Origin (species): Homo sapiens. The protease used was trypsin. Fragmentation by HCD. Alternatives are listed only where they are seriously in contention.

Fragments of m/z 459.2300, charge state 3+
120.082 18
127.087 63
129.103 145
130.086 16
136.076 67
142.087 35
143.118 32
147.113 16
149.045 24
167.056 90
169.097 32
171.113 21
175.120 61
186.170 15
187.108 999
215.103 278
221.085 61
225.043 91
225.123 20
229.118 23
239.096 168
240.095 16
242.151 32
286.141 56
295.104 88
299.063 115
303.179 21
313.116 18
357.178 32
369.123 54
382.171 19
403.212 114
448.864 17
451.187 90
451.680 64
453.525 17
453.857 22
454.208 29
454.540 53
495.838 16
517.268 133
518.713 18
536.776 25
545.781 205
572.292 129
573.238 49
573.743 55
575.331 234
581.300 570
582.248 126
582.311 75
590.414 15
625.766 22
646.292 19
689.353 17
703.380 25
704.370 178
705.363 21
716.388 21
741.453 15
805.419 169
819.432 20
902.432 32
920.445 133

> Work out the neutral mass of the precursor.
Subtract 1.00728 from the m/z and multiply the result by 3: 1374.668 Da.

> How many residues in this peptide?
The peptide has 13 residues.

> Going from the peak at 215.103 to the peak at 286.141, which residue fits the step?
Peak-to-peak difference 71.038; matches alanine (A), residue mass 71.037.

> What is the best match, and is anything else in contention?
DVAGLDTEGSKQR
Match confidence: 0.90

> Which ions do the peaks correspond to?
187.108 -> a2; 581.300 -> y11^2; 215.103 -> b2; 575.331 -> y5; 545.781 -> y10^2; 704.370 -> y6; 805.419 -> y7; 517.268 -> y9^2; 920.445 -> y8; 572.292 -> y11-H2O^2; 403.212 -> y7^2; 175.120 -> y1; 286.141 -> b3; 242.151 -> AGL internal; 143.118 -> VA-CO internal; 902.432 -> y8-H2O; 357.178 -> AGLD internal; 536.776 -> y10-H2O^2; 229.118 -> LD internal; 303.179 -> y2; 171.113 -> VA internal

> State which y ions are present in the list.
y1, y2, y5, y6, y7, y8, y9, y10 and y11.